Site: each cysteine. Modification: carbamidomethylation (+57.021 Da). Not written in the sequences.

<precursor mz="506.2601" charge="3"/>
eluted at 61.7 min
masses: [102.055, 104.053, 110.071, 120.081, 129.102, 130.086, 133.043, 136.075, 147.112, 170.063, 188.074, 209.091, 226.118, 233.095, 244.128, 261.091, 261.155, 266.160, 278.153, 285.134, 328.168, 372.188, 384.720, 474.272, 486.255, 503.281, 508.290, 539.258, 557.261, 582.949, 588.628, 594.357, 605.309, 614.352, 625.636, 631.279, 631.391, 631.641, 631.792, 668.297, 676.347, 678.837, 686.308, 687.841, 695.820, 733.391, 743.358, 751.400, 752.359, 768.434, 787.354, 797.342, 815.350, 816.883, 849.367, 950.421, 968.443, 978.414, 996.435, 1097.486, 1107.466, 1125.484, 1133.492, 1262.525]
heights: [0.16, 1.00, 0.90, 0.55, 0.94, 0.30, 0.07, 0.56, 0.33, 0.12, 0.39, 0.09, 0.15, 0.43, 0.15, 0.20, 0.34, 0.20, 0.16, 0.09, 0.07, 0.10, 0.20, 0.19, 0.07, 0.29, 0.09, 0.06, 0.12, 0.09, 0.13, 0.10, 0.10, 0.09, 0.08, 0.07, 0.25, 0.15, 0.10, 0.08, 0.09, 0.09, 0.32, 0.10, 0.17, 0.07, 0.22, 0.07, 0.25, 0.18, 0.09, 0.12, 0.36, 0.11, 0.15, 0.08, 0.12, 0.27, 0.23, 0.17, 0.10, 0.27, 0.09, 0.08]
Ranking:
* SPKPIASCAMPVMK [very likely, 90%]
PTMs: only the fixed ones | Calculated mass: 1515.7612 Da | Precursor error: -1.8 ppm | Explained intensity: 24% | Backbone bonds with an ion: 6 of 13 | Precursor neutral mass: 1515.758 Da | Residues the ladder does not order: S1-A6, S7-C8, P11-V12
Peak annotations:
m/z 147.11: y1
m/z 278.15: y2
m/z 474.27: y4
m/z 605.31: y5
m/z 676.35: y6
m/z 594.36: b6
m/z 129.10: y1-H2O
m/z 130.09: y1-NH3
m/z 104.05: imm M
m/z 133.04: imm C(cam)

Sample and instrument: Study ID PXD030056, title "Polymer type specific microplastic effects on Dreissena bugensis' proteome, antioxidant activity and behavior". Taxon: Dreissena rostriformis bugensis. Sample details: material: digestive gland. The protease used was trypsin. Source instrument: Q Exactive HF-X.